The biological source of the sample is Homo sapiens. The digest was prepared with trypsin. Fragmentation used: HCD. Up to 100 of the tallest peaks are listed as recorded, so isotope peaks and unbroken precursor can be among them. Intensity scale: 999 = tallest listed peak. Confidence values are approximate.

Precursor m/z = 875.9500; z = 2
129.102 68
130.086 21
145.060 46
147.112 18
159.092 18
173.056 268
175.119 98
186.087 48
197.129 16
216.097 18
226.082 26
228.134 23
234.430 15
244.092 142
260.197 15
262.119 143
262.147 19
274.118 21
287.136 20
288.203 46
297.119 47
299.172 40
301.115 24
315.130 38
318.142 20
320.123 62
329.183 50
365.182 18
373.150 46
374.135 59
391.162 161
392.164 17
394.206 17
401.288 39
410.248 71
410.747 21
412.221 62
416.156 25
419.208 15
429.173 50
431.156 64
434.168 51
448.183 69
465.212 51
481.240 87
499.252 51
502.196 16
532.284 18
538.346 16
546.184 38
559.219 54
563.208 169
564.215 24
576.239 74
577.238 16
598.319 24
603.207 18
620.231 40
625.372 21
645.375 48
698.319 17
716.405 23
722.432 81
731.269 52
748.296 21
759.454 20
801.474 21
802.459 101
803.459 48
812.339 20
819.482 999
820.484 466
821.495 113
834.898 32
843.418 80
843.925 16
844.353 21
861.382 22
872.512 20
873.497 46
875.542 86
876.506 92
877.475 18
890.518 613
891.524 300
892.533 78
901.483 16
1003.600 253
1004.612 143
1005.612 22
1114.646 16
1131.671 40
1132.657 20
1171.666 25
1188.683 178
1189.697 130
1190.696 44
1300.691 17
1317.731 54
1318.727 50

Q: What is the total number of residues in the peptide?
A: 15 residues long.

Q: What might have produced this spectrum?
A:
#1 (+43.01)-EFNEGQIAPPSHLIR | confident

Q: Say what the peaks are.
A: 175.119: y1, 288.203: y2, 401.288: y3, 538.346: y4, 625.372: y5, 722.432: y6, 819.482: y7, 410.248: y7++, 890.518: y8, 1003.600: y9, 1131.671: y10, 1188.683: y11, 1317.731: y12, 173.056: b1, 320.123: b2, 434.168: b3, 563.208: b4, 620.231: b5, 748.296: b6, 861.382: b7, 801.474: y7-H2O, 802.459: y7-NH3, 872.512: y8-H2O, 873.497: y8-NH3, 1114.646: y10-NH3, 1171.666: y11-NH3, 1300.691: y12-NH3, 416.156: b3-H2O, 546.184: b4-NH3, 603.207: b5-NH3, 731.269: b6-NH3, 844.353: b7-NH3, 145.060: a1, 186.087: internal GQ, 216.097: internal NE-CO, 226.082: internal NE-H2O, 244.092: internal NE, 262.119: internal FN, 297.119: internal EGQ-H2O, 299.172: internal GQI, 301.115: internal NEG, 315.130: internal EGQ, 373.150: internal FNE-H2O, 391.162: internal FNE, 429.173: internal NEGQ, 448.183: internal FNEG, 532.284: internal PPSHL, 645.375: internal PPSHLI, 392.164: internal FNE isotope, 410.747: y7++ isotope, 564.215: b4 isotope, 803.459: y7-NH3 isotope, 820.484: y7 isotope, 821.495: y7 2nd isotope, 891.524: y8 isotope, 892.533: y8 2nd isotope, 1004.612: y9 isotope, 1005.612: y9 2nd isotope, 1318.727: y12 isotope

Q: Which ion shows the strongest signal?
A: mz=819.482; ion=y7; description=the last 7 residues (PPSHLIR), charge 1+

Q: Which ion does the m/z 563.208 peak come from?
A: That peak, m/z 563.208, is b4: the first 4 residues (EFNE), charge 1+.

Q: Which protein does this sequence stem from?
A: Tumor protein 63 (TP63, Q9H3D4), residues 252 to 266.

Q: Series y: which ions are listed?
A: y1, y2, y3, y4, y5, y6, y7, y8, y9, y10, y11 and y12.